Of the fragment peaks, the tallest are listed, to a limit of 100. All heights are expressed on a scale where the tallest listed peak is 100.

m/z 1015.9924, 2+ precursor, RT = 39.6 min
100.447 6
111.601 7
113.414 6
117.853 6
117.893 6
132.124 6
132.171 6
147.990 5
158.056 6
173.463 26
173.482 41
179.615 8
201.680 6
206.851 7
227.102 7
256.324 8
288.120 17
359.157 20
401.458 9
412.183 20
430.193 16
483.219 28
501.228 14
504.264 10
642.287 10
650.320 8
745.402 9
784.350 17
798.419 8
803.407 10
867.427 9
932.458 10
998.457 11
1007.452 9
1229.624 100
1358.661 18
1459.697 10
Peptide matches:
  SEAAAAATEPVTEAEVDELK [0.99]
Formula: C85H139N21O36
Mass error: +0.5 ppm
Share of listed intensity explained: 57%
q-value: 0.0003
Source protein: Translation initiation factor eIF2 beta subunit (tif212, B6K8C5)
Organism: Schizosaccharomyces japonicus
Observed mass: 2029.970 Da
Order not shown by the fragments: S1-A3, P10-T12, A14-V16, D17-K20
Annotation:
504.264	y4
803.407	y7
932.458	y8
1229.624	y11
1358.661	y12
1459.697	y13
288.120	b3
359.157	b4
430.193	b5
501.228	b6
412.183	b5-H2O
483.219	b6-H2O
784.350	b9-H2O
227.102	internal EP

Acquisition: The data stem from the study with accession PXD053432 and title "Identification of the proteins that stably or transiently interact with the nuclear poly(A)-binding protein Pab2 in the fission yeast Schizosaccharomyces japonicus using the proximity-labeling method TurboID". Sample species: Schizosaccharomyces japonicus. Experimental condition: material: vegetative cells; genotype: Pab2-TurboID fusion; treatment: bait: Pab2-TurboID proximity labeling; extract: streptavidin enrichment of biotinylated proteins. Proteolytic enzyme: trypsin. The instrument was Orbitrap Fusion, and the fragmentation method was HCD.